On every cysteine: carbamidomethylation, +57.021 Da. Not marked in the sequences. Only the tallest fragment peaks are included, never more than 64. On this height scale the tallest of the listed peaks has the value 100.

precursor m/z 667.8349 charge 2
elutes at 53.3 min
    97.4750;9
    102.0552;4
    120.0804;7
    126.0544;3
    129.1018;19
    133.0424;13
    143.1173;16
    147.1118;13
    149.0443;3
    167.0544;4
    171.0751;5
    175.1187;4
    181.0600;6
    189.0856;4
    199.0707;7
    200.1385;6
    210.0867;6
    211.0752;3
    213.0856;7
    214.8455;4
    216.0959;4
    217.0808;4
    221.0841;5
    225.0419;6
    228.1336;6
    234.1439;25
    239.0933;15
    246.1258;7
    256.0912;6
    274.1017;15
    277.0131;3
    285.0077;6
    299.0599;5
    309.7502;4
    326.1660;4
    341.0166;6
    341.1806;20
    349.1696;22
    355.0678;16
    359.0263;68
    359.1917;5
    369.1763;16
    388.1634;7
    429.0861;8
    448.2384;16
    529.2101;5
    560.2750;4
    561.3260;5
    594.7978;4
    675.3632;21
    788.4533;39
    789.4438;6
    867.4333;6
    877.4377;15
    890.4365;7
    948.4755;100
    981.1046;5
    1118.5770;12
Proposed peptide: ESGICLNLVDSK
Match probability: 99%
Modifications: only the fixed ones
Share of listed intensity explained: 54%
Bonds covered: 10 of 11
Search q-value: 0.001
Interpreted peaks: 102.06 [a1]; 129.10 [y1-H2O]; 133.04 [Imm-C(cam)]; 147.11 [y1]; 189.09 [a2]; 199.07 [b2-H2O]; 200.14 [int(LN-CO)]; 217.08 [b2]; 228.13 [int(LN)]; 234.14 [y2]; 256.09 [b3-H2O]; 274.10 [b3]; 349.17 [y3]; 369.18 [b4-H2O]; 388.16 [int(CLN)]; 448.24 [y4]; 561.33 [y5]; 594.80 [y11-NH3²⁺]; 675.36 [y6]; 788.45 [y7]; 948.48 [y8]; 1118.58 [y10]

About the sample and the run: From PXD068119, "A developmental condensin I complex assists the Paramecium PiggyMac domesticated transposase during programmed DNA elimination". Species sampled: Paramecium tetraurelia. Digestion of the proteins employed trypsin. Acquisition instrument: timsTOF Pro 2.